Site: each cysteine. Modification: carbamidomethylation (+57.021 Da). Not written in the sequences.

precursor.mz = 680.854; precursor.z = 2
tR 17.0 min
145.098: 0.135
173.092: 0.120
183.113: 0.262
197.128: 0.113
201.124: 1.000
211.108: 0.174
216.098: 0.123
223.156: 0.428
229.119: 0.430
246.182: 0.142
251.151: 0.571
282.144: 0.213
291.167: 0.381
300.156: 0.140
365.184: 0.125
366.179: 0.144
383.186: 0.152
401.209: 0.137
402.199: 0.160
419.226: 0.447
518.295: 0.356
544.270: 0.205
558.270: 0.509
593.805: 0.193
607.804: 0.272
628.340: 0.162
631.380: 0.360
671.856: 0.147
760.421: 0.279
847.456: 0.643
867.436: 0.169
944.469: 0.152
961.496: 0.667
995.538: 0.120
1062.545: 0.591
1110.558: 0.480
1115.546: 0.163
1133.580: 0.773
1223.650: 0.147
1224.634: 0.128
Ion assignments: 246.182: y2 | 867.436: y7 | 995.538: y8 | 1110.558: y9 | 1223.650: y10 | 251.151: b2 | 366.179: b3 | 1115.546: b9 | 558.270: b9++ | 607.804: b10++ | 223.156: a2 | 671.856: p-H2O++
Match: HLDKFSSYHVK (high, 99%)
Modified residues: none
Explained intensity: 28%
Bond coverage: 6 of 10
Protein's organism: Homo sapiens
Precursor neutral mass: 1359.693 Da

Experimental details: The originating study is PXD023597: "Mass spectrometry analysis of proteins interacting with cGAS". Taxon: Homo sapiens. Conditions of this sample: strain: HEK293A; material: cell lysate immunoprecipitate; extract: S-protein agarose pull-down, SDS-PAGE gel slices, trypsin digest. Protease for the digest: trypsin. Instrument and fragmentation method: LTQ Orbitrap Elite, HCD.